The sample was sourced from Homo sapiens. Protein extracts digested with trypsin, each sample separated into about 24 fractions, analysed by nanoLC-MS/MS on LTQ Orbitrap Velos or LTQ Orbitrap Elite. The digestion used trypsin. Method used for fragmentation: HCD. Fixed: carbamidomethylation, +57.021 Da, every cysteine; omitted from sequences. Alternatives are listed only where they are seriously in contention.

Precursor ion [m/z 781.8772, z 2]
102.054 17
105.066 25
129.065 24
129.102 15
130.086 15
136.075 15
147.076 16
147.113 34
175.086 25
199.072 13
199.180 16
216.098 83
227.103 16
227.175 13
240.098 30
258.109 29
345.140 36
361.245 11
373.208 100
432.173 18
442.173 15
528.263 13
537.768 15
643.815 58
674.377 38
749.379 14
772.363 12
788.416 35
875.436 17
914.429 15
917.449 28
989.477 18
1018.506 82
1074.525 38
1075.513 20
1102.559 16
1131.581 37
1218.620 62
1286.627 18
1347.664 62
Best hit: SQESLTENPSETLK
Estimated probability: 99%
Monoisotopic mass: 1561.7471 Da; Matched intensity: 57%; Protein's organism: Homo sapiens; Observed mass: 1561.740 Da; Residues the ladder does not order: S1-Q2, P9-E11, T12-L13
Matched peaks:
| m/z | ion |
|---|---|
| 147.113 | y1 |
| 361.245 | y3 |
| 674.377 | y6 |
| 788.416 | y7 |
| 917.449 | y8 |
| 1018.506 | y9 |
| 1131.581 | y10 |
| 1218.620 | y11 |
| 1347.664 | y12 |
| 216.098 | b2 |
| 345.140 | b3 |
| 432.173 | b4 |
| 129.102 | y1-H2O |
| 130.086 | y1-NH3 |
| 199.072 | b2-NH3 |
| 240.098 | int. QE-H2O |
| 258.109 | int. QE |
| 528.263 | int. PSETL |
| 102.054 | immonium E |